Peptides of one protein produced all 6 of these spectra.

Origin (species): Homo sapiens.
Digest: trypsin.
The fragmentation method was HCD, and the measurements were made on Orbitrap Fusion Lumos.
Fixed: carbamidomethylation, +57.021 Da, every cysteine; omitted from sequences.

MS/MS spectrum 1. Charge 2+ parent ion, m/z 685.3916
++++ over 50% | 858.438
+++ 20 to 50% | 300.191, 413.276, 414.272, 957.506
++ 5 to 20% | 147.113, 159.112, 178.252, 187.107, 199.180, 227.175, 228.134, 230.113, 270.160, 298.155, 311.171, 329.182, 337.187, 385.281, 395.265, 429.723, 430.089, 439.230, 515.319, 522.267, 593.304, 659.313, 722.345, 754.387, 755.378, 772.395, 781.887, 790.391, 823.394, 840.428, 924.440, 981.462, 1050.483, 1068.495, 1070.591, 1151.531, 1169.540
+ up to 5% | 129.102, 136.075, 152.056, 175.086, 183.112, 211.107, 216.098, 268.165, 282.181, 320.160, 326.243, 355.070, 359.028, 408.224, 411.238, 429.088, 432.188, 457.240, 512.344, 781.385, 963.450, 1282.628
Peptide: SVLLVPMDTPGIK
Estimated confidence: secure, 99%
Peak assignments:
* 147.113 = y1
* 414.272 = y4
* 515.319 = y5
* 858.438 = y8
* 429.723 = y8^2+
* 957.506 = y9
* 1070.591 = y10
* 187.107 = b2
* 300.191 = b3
* 413.276 = b4
* 512.344 = b5
* 129.102 = y1-H2O
* 840.428 = y8-H2O
* 282.181 = b3-H2O
* 395.265 = b4-H2O
* 159.112 = a2
* 385.281 = a4
* 199.180 = internal LL-CO
* 227.175 = internal LL
* 268.165 = internal PGI
* 326.243 = internal VLL

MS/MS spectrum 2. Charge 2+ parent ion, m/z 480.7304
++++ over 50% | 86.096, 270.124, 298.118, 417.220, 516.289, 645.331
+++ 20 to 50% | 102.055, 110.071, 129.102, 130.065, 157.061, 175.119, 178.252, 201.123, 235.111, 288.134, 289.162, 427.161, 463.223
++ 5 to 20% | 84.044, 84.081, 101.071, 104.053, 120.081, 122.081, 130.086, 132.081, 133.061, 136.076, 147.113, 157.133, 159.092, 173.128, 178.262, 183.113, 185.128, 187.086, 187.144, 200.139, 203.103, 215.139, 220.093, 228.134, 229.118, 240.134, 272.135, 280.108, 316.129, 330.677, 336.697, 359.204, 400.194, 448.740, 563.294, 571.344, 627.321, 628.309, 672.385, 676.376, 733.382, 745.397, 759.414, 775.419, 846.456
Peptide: EWEVQNR
Estimated confidence: secure, 99%
Peak assignments:
* 175.119 = y1
* 289.162 = y2
* 417.220 = y3
* 516.289 = y4
* 645.331 = y5
* 316.129 = b2
* 272.135 = y2-NH3
* 400.194 = y3-NH3
* 627.321 = y5-H2O
* 628.309 = y5-NH3
* 298.118 = b2-H2O
* 427.161 = b3-H2O
* 102.055 = a1
* 288.134 = a2
* 200.139 = internal VQ-CO
* 201.123 = internal EV-CO
* 228.134 = internal VQ
* 229.118 = internal EV
* 84.044 = imm(E-H2O)
* 101.071 = imm(Q)
* 159.092 = imm(W)

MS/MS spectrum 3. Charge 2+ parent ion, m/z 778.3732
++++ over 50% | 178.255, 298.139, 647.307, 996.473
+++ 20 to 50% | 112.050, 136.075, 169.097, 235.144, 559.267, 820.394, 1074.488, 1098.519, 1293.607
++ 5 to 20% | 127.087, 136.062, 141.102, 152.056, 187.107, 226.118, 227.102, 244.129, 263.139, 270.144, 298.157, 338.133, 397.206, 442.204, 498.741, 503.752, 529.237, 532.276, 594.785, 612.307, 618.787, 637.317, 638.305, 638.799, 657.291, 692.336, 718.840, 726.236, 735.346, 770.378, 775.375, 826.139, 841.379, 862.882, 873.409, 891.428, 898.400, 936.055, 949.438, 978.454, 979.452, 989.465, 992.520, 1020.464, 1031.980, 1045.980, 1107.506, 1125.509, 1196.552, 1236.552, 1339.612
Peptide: VYPAEPELQSHQAS
Estimated confidence: secure, 99%
Peak assignments:
* 442.204 = y4
* 529.237 = y5
* 657.291 = y6
* 770.378 = y7
* 996.473 = y9
* 498.741 = y9^2+
* 1125.509 = y10
* 1196.552 = y11
* 1293.607 = y12
* 647.307 = y12^2+
* 263.139 = b2
* 978.454 = y9-H2O
* 979.452 = y9-NH3
* 1107.506 = y10-H2O
* 638.305 = y12-H2O^2+
* 638.799 = y12-NH3^2+
* 235.144 = a2
* 298.139 = internal PAE
* 637.317 = internal PAEPEL
* 692.336 = internal PELQSH
* 136.075 = imm(Y)

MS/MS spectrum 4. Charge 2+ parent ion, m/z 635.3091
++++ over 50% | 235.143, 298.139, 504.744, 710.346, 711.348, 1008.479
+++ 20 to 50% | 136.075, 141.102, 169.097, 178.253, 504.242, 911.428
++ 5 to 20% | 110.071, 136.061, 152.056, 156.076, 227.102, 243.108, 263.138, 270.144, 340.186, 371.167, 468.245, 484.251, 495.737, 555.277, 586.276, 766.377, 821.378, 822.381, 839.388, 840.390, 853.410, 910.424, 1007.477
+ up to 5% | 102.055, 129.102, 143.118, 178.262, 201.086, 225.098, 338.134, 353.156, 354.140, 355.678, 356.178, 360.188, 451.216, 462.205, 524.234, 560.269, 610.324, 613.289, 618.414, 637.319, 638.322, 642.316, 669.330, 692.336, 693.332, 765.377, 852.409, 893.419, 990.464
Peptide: VYPAEPELQSH
Estimated confidence: secure, 99%
Peak assignments:
* 156.076 = y1
* 243.108 = y2
* 371.167 = y3
* 484.251 = y4
* 613.289 = y5
* 710.346 = y6
* 355.678 = y6^2+
* 839.388 = y7
* 910.424 = y8
* 1007.477 = y9
* 504.242 = y9^2+
* 263.138 = b2
* 360.188 = b3
* 560.269 = b5
* 225.098 = y2-H2O
* 353.156 = y3-H2O
* 354.140 = y3-NH3
* 692.336 = y6-H2O
* 821.378 = y7-H2O
* 235.143 = a2
* 298.139 = internal PAE
* 340.186 = internal PEL
* 468.245 = internal PELQ
* 524.234 = internal PAEPE
* 555.277 = internal PELQS
* 637.319 = internal PAEPEL
* 102.055 = imm(E)
* 110.071 = imm(H)
* 136.075 = imm(Y)

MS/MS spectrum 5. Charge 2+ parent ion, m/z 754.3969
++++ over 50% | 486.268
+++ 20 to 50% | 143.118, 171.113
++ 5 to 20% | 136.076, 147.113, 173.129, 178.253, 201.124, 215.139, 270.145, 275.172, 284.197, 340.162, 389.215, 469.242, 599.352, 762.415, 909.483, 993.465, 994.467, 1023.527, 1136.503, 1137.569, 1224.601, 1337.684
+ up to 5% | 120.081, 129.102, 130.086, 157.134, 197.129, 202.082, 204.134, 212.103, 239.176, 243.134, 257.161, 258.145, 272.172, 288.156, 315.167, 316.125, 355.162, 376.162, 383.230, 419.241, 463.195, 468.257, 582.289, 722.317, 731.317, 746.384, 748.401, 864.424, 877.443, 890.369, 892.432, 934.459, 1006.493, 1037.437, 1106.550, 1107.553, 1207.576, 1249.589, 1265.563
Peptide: AVLSNNFYLPNQK
Estimated confidence: secure, 99%
Peak assignments:
* 147.113 = y1
* 275.172 = y2
* 389.215 = y3
* 486.268 = y4
* 599.352 = y5
* 762.415 = y6
* 909.483 = y7
* 1023.527 = y8
* 1137.569 = y9
* 1224.601 = y10
* 1337.684 = y11
* 171.113 = b2
* 284.197 = b3
* 746.384 = b7
* 129.102 = y1-H2O
* 130.086 = y1-NH3
* 257.161 = y2-H2O
* 258.145 = y2-NH3
* 468.257 = y4-H2O
* 469.242 = y4-NH3
* 1006.493 = y8-NH3
* 1207.576 = y10-NH3
* 582.289 = b6-NH3
* 143.118 = a2
* 173.129 = internal LS-CO
* 201.124 = internal LS
* 202.082 = internal SN
* 212.103 = internal PN
* 315.167 = internal LSN
* 316.125 = internal SNN
* 340.162 = internal PNQ
* 376.162 = internal NNF
* 463.195 = internal SNNF
* 120.081 = imm(F)
* 136.076 = imm(Y)

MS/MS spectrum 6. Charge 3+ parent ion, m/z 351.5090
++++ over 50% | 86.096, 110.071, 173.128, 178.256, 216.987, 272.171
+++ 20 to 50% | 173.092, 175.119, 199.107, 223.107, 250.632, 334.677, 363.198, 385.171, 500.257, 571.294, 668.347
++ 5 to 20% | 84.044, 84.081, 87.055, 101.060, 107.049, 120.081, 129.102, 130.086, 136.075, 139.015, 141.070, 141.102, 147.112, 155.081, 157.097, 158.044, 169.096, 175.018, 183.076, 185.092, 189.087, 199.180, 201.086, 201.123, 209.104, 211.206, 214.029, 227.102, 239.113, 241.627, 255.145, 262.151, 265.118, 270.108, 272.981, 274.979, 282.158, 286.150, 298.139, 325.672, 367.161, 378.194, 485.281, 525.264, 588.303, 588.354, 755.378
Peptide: PEASPAHTSR
Estimated confidence: secure, 99%
Peak assignments:
* 175.119 = y1
* 262.151 = y2
* 363.198 = y3
* 500.257 = y4
* 250.632 = y4^2+
* 571.294 = y5
* 286.150 = y5^2+
* 668.347 = y6
* 334.677 = y6^2+
* 755.378 = y7
* 378.194 = y7^2+
* 227.102 = b2
* 298.139 = b3
* 385.171 = b4
* 241.627 = y4-H2O^2+
* 325.672 = y6-H2O^2+
* 367.161 = b4-H2O
* 199.107 = a2
* 84.044 = imm(E-H2O)
* 110.071 = imm(H)

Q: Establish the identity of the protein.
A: Acyl-CoA dehydrogenase family member 10 (ACAD10, Q6JQN1).

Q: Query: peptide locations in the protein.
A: EWEVQNR (63-69), AVLSNNFYLPNQK (153-165), PEASPAHTSR (640-649), VYPAEPELQSH (678-688), VYPAEPELQSHQAS (678-691), SVLLVPMDTPGIK (855-867).

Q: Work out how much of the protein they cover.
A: They cover 5% of the protein, 57 of its 1059 residues.